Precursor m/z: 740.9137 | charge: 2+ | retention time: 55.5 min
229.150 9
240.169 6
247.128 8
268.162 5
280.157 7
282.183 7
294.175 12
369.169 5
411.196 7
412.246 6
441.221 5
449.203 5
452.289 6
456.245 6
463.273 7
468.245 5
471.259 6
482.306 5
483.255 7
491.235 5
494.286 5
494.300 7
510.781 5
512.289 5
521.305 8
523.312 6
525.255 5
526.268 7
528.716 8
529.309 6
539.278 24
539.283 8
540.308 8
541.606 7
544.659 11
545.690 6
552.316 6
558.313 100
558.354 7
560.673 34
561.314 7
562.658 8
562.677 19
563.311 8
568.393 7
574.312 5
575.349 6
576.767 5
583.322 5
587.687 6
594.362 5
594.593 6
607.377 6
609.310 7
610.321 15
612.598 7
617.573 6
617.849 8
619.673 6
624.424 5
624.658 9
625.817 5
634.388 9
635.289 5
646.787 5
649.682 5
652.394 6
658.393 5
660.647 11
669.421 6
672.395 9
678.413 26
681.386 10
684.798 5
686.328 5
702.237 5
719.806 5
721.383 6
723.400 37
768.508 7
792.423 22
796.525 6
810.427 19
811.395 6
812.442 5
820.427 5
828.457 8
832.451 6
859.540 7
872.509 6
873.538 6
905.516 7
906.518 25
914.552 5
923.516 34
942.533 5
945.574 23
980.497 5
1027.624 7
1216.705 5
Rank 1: AAEPAVALSIPLTVE
Assignment confidence: 85%
PTMs: none; Molecular formula: C67H113N15O22; Calculated monoisotopic mass: 1479.8185 Da; Mass error: -3.8 ppm; Matched intensity: 29%; Bond coverage: 6 of 14; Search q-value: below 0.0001; Source protein: DNA polymerase I (polA, A0A0H3CCK5); Position in protein: 938-952; Measured neutral mass: 1479.813 Da; Residues the ladder does not order: A1-V6, P11-T13, V14-E15
Fragment assignments:
* 558.313 = y5+
* 723.400 = b8+
* 923.516 = b10+
* 792.423 = b9-H2O+
* 810.427 = b9+
* 610.321 = b7+
* 540.308 = y5-H2O+
* 247.128 = y2+
* 539.283 = b6+
* 905.516 = b10-H2O+
* 452.289 = internal PAVAL
* 268.162 = internal PAV
* 942.533 = y9+
* 1216.705 = b13-H2O+

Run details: The analysed material came from Caulobacter vibrioides NA1000. Sample details: strain: NA1000; medium: PYE. Protein cleavage by trypsin. Spectra were acquired on timsTOF Pro.